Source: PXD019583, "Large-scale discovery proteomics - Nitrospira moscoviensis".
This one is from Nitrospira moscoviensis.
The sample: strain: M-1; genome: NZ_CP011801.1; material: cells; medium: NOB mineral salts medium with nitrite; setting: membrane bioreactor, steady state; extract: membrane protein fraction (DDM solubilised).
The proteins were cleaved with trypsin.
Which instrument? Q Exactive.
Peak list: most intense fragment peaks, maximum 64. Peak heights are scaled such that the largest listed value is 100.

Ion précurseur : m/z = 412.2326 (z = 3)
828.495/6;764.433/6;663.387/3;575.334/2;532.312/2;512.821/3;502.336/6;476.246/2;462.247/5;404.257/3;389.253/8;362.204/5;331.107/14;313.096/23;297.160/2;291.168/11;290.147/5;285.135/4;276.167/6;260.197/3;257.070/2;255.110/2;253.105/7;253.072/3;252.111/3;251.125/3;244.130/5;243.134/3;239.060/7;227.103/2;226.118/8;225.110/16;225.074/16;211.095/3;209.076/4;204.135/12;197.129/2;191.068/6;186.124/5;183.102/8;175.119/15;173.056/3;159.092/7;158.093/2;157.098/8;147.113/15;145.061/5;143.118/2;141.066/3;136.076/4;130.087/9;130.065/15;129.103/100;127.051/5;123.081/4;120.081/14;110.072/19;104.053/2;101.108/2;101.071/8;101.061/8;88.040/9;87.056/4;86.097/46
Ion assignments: [(86.097, "imm. L/I"), (88.040, "imm. D"), (101.071, "imm. Q"), (101.108, "imm. K"), (120.081, "imm. F"), (129.103, "a2"), (130.087, "y1-NH3"), (147.113, "y1"), (157.098, "b2"), (204.135, "y3²⁺"), (260.197, "y2"), (389.253, "y3-H2O"), (663.387, "y6"), (764.433, "y7")]
Sequence: GVADKTGAQFIK
P(correct): 99%
Modified residues: none; Formula: C55H91N15O17; Theoretical neutral mass: 1233.6717 Da; Mass error: +3.4 ppm; Explained intensity: 44%; Cleavages seen: 6 of 11; From protein: Small ribosomal subunit protein bS6 (rpsF, A0A0K2G8Z5); Residues: 28-39